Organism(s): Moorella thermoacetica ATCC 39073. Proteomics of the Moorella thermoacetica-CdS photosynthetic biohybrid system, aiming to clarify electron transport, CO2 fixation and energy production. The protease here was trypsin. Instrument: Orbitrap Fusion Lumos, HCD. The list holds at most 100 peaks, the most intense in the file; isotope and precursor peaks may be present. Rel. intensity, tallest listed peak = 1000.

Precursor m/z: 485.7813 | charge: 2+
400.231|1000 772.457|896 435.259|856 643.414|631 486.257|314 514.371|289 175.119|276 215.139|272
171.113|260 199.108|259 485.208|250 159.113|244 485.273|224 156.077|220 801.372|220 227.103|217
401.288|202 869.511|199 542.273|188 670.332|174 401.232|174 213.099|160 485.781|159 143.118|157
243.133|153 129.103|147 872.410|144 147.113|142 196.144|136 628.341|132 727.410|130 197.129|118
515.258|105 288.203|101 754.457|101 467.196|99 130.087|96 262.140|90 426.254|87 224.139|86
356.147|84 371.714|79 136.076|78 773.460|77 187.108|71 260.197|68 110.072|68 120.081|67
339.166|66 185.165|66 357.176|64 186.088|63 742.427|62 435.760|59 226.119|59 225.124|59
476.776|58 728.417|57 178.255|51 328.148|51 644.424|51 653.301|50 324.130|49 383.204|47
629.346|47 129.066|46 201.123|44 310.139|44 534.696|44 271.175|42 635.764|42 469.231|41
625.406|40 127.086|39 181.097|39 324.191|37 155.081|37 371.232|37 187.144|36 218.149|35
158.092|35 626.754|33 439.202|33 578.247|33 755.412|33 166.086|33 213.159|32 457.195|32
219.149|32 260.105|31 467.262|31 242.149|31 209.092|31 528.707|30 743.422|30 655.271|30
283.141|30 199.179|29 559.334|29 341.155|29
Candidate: TPEEIIIR (confidence 99%)
Mods: none; Elemental formula: C43H75N11O14; Protein match: Large ribosomal subunit protein uL23 (rplW, Q2RFP9); Residues: 3-10; Taxon: Moorella thermoacetica
Assignments: 175.12 = y1, 288.20 = y2, 401.29 = y3, 514.37 = y4, 643.41 = y5, 772.46 = y6, 869.51 = y7, 435.26 = y7^2+, 199.11 = b2, 328.15 = b3, 457.20 = b4, 158.09 = y1-NH3, 271.18 = y2-NH3, 625.41 = y5-H2O, 426.25 = y7-H2O^2+, 181.10 = b2-H2O, 310.14 = b3-H2O, 171.11 = a2, 476.78 = prec-H2O^2+, 485.78 = prec^2+, 356.15 = int PEE, 469.23 = int PEEI, 435.76 = y7^2+ M+1, 773.46 = y6 M+1